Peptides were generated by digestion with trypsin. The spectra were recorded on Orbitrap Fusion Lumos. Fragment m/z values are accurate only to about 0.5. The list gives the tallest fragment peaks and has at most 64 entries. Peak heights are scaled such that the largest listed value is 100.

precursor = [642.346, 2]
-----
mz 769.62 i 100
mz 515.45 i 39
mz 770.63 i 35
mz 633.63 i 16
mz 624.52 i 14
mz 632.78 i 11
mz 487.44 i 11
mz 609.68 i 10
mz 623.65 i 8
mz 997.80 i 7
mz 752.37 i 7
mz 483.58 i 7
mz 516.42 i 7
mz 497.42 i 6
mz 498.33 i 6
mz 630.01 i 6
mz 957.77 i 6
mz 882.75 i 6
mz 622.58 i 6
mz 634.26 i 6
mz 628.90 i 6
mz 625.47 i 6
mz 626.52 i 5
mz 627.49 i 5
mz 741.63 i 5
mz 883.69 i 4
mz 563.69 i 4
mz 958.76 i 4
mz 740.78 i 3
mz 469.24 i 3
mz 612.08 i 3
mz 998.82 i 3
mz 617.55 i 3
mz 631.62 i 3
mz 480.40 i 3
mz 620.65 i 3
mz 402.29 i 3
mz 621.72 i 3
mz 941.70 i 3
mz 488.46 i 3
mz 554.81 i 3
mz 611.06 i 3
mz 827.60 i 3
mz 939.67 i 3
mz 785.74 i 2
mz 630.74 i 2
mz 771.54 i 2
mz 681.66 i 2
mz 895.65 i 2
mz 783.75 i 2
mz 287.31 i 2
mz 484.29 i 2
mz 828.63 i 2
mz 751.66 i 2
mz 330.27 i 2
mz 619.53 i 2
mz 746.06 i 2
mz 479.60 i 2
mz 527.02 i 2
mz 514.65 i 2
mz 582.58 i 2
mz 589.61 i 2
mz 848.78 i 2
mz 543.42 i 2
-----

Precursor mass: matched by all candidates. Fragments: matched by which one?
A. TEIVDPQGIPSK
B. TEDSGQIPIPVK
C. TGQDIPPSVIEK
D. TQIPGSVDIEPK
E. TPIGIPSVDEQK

TGQDIPPSVIEK, candidate C. How many b and y ions match? 3 for A, 3 for B, 10 for C, 2 for D and 1 for E.

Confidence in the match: 99%
Explained peaks:
287.31 b3
402.29 b4
487.44 a5
497.42 b5-H2O
515.45 b5
516.42 b5+i
633.63 precursor-H2O²⁺
751.66 y7-H2O
769.62 y7
770.63 y7+i
882.75 y8
895.65 b9
997.80 y9
998.82 y9+i